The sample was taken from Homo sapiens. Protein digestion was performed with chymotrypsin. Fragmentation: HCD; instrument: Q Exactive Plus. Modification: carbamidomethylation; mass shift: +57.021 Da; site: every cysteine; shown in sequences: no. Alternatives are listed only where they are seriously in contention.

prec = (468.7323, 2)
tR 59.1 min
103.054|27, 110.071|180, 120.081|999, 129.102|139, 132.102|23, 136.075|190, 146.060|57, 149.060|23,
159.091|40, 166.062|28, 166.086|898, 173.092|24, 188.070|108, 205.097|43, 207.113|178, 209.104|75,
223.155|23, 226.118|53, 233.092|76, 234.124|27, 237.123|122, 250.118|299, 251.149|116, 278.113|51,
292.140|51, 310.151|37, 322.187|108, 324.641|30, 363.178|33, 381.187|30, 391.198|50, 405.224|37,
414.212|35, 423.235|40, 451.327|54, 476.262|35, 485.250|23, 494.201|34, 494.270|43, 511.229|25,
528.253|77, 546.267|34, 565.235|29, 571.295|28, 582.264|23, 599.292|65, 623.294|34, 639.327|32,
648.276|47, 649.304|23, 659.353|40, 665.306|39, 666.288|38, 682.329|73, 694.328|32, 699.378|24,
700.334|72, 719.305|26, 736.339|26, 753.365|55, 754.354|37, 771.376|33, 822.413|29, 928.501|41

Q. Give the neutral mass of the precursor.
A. 935.450 Da. Working: subtract the proton mass 1.00728 from the m/z, then multiply by 2.

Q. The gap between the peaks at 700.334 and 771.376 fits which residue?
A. That is a gap of 71.042, so it matches alanine (A) (residue mass 71.037).

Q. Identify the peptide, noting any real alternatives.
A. NYLHATAF - 0.99

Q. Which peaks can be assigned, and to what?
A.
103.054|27 ?, 110.071|180 imm. H, 120.081|999 imm. F, 129.102|139 ?, 132.102|23 ?, 136.075|190 imm. Y, 146.060|57 ?, 149.060|23 ?,
159.091|40 ?, 166.062|28 ?, 166.086|898 y1, 173.092|24 internal AT, 188.070|108 ?, 205.097|43 ?, 207.113|178 ?, 209.104|75 internal HA,
223.155|23 internal LH-CO, 226.118|53 ?, 233.092|76 ?, 234.124|27 ?, 237.123|122 y2, 250.118|299 a2, 251.149|116 internal LH, 278.113|51 b2,
292.140|51 internal HAT-H2O, 310.151|37 internal HAT, 322.187|108 internal LHA, 324.641|30 ?, 363.178|33 ?, 381.187|30 internal HATA, 391.198|50 b3, 405.224|37 ?,
414.212|35 internal YLH, 423.235|40 internal LHAT, 451.327|54 ?, 476.262|35 ?, 485.250|23 internal YLHA, 494.201|34 ?, 494.270|43 ?, 511.229|25 b4-NH3,
528.253|77 b4, 546.267|34 y5, 565.235|29 ?, 571.295|28 a5, 582.264|23 b5-NH3, 599.292|65 b5, 623.294|34 ?, 639.327|32 ?,
648.276|47 ?, 649.304|23 ?, 659.353|40 y6, 665.306|39 ?, 666.288|38 ?, 682.329|73 b6-H2O, 694.328|32 ?, 699.378|24 ?,
700.334|72 b6, 719.305|26 ?, 736.339|26 ?, 753.365|55 b7-H2O, 754.354|37 b7-NH3, 771.376|33 b7, 822.413|29 y7, 928.501|41 ?

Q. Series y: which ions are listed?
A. y1, y2, y5, y6 and y7.

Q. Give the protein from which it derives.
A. Cytochrome b-c1 complex subunit 1, mitochondrial (UQCRC1, P31930), residues 185 to 192.

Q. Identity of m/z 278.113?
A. m/z 278.113, ion b2, the first 2 residues (NY), charge 1+.

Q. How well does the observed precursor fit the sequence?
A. The calculated m/z comes out at 468.7323, for an error of -0.1 ppm.